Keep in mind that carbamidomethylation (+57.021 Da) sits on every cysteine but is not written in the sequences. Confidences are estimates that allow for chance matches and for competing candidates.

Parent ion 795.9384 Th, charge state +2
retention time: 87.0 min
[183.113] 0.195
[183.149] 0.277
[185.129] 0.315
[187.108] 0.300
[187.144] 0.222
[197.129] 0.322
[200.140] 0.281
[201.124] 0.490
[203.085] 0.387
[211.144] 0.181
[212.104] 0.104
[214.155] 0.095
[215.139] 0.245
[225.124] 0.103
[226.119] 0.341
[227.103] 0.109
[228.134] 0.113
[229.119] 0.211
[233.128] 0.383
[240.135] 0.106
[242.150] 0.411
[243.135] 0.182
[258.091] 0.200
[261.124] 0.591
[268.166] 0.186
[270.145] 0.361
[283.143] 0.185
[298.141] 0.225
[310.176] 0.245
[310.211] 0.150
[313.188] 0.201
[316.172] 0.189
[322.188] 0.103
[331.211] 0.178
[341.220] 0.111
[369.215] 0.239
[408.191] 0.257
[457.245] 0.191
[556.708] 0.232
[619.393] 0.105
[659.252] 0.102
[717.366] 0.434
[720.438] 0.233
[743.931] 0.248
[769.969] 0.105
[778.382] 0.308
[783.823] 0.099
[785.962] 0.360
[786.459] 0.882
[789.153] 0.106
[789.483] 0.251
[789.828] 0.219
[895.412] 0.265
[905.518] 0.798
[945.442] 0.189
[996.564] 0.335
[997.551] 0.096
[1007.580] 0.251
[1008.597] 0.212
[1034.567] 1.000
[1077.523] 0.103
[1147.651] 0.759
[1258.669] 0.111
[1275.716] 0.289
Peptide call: MALQLEGQTALLFR
Confidence: high, 99%
Formula: C71H119N19O20S; Precursor error: +1.4 ppm; Intensity explained: 24%; Cleavages seen: 8 of 13; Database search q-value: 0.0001; Observed mass: 1589.862 Da
Assigned peaks: {"1034.57": "y9", "905.52": "y8", "1147.65": "y10", "203.09": "b2", "1275.72": "y11", "720.44": "y6", "313.19": "internal ALQ", "316.17": "b3", "1258.67": "y11-NH3", "619.39": "y5", "322.19": "y2"}

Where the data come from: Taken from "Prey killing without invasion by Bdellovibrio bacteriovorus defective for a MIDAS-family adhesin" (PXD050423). Sample details: organism: Escherichia coli prey with Bdellovibrio bacteriovorus predator; strain: B. bacteriovorus HD100 Δbd0875 on E. coli S17-1; material: empty bdelloplasts enriched by Percoll gradient; genotype: predator deletion of bd0875 (MIDAS adhesin). Proteolysis was carried out with trypsin. Instrument: Q Exactive (fragmentation by HCD).